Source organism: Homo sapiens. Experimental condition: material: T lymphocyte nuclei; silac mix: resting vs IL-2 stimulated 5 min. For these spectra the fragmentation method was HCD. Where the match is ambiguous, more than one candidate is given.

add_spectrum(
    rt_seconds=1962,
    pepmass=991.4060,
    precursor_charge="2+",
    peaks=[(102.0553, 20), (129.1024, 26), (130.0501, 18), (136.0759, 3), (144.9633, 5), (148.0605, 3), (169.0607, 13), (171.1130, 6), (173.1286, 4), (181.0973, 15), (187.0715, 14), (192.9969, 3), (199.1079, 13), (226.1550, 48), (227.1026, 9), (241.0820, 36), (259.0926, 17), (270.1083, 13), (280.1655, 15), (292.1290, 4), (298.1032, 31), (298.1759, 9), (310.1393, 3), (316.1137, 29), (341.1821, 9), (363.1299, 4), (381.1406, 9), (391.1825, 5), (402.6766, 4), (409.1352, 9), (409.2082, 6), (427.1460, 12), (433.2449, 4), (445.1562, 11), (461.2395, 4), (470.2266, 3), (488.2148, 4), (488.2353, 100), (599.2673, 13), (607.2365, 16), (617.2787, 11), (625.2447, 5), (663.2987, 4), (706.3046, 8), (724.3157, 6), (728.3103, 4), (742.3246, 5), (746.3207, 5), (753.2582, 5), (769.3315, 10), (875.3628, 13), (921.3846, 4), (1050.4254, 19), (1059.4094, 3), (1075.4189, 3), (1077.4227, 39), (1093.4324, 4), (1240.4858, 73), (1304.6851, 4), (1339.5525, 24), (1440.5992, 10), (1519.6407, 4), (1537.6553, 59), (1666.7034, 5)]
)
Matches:
#1 EGEEPTVYSDEEEPKDE (99%)
Modifications: none
Elemental formula: C82H120N18O39
Monoisotopic mass: 1980.7960 Da
Explained intensity: 82%
Protein: Membrane-associated progesterone receptor component 1 (PGRMC1, O00264)
Residues: 173-189
Residues whose order the peaks leave open: E1-G2, S9-D10, K15-D16
Peak assignments: 102.0553 is a1 | 130.0501 is y1-H2O | 136.0759 is Y immonium | 148.0605 is y1 | 169.0607 is b2-H2O | 171.1130 is internal-PT-CO | 181.0973 is internal-PT-H2O | 187.0715 is b2 | 199.1079 is internal-PT | 226.1550 is internal-PK | 227.1026 is internal-EP | 241.0820 is internal-EE-H2O | 259.0926 is internal-EE | 280.1655 is internal-PTV-H2O | 298.1032 is b3-H2O | 298.1759 is internal-PTV | 316.1137 is b3 | 341.1821 is internal-PKD | 391.1825 is y3 | 427.1460 is b4-H2O | 445.1562 is b4 | 461.2395 is internal-PTVY | 470.2266 is y4-H2O | 488.2353 is y4 | 599.2673 is y5-H2O | 617.2787 is y5 | 625.2447 is b6-H2O | 663.2987 is internal-PTVYSD | 724.3157 is b7-H2O | 728.3103 is y6-H2O | 742.3246 is b7 | 746.3207 is y6 | 769.3315 is y13^2+ | 875.3628 is y7 | 1059.4094 is y9-H2O | 1077.4227 is y9 | 1240.4858 is y10 | 1339.5525 is y11 | 1440.5992 is y12 | 1519.6407 is y13-H2O | 1537.6553 is y13 | 1666.7034 is y14